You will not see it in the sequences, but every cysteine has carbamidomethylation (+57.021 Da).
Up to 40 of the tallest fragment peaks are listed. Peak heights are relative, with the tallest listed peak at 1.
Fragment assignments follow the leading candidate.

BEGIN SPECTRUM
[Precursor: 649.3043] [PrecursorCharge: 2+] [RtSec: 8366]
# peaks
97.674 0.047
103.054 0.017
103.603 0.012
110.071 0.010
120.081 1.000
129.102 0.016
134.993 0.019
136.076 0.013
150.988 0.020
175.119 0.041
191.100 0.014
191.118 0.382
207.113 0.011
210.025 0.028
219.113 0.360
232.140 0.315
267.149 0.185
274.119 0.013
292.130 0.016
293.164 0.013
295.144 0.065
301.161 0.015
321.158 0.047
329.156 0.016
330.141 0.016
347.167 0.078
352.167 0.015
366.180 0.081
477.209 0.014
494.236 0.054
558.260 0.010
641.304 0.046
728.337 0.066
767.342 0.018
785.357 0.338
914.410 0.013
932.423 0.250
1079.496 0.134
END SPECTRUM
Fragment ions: [(175.119, "y1 +R"), (232.140, "y2 +G"), (347.167, "y3 +N(+0.98)"), (494.236, "y4 +F"), (641.304, "y5 +F"), (321.158, "y5++"), (728.337, "y6 +S"), (785.357, "y7 +G"), (932.423, "y8 +F"), (1079.496, "y9 +F"), (219.113, "b2 +AF"), (366.180, "b3 +F"), (329.156, "y3-H2O"), (330.141, "y3-NH3"), (477.209, "y4-NH3"), (767.342, "y7-H2O"), (914.410, "y8-H2O"), (191.118, "a2"), (267.149, "FF-CO internal"), (274.119, "FGS-H2O internal"), (292.130, "FGS internal"), (295.144, "FF internal"), (352.167, "FFG internal"), (120.081, "immonium F")]
Leading candidate: AFFFGSFFN(+0.98)GR
Confidence in the match: 0.99
Modifications: deamidation on N9
Calculated monoisotopic mass: 1296.5928 Da
Precursor mass error: +1.0 ppm
Explained intensity: 94%
Cleavages seen: 9 of 10
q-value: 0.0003
Source protein: Large ribosomal subunit protein uL4m (LtaPh_1112600, A0A640KBE3)
Protein's organism: Leishmania tarentolae
Precursor neutral mass: 1296.594 Da
Stretches of unproven order: A1-F2

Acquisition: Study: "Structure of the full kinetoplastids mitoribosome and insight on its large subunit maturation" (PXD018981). Species in the dataset: Leishmania tarentolae and Trypanosoma cruzi cruzi. The digestion used trypsin. For these measurements the instrument was Q Exactive and fragmentation was done by HCD.